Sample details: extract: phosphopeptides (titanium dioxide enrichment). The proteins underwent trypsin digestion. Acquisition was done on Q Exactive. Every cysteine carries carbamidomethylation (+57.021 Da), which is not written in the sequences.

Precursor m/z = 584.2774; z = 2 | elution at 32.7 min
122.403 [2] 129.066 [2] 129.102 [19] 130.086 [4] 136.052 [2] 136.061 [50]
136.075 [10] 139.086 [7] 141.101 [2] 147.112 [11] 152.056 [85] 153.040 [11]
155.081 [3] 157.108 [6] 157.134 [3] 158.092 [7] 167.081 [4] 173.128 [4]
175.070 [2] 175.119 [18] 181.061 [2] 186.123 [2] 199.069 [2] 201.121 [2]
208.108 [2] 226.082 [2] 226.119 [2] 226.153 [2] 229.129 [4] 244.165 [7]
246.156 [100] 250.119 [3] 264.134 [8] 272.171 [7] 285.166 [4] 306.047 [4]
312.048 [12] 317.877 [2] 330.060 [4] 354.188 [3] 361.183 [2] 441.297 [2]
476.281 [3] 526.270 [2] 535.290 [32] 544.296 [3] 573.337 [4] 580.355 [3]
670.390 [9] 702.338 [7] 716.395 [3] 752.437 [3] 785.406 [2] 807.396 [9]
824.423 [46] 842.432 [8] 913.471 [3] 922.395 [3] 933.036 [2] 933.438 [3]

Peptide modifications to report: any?
Affirmative: phosphorylation on S3.

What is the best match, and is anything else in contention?
* RQS[+79.9663]LIEDAR (prob. 99%)

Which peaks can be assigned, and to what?
175.119 [y1] | 246.156 [y2] | 361.183 [y3] | 716.395 [y6] | 285.166 [b2] | 922.395 [b7] | 157.108 [y1-H2O] | 158.092 [y1-NH3] | 229.129 [y2-NH3] | 785.406 [y7-H3PO4] | 913.471 [y8-H3PO4] | 354.188 [b3-H3PO4] | 580.355 [b5-H3PO4] | 824.423 [b7-H3PO4] | 535.290 [p-H3PO4²⁺]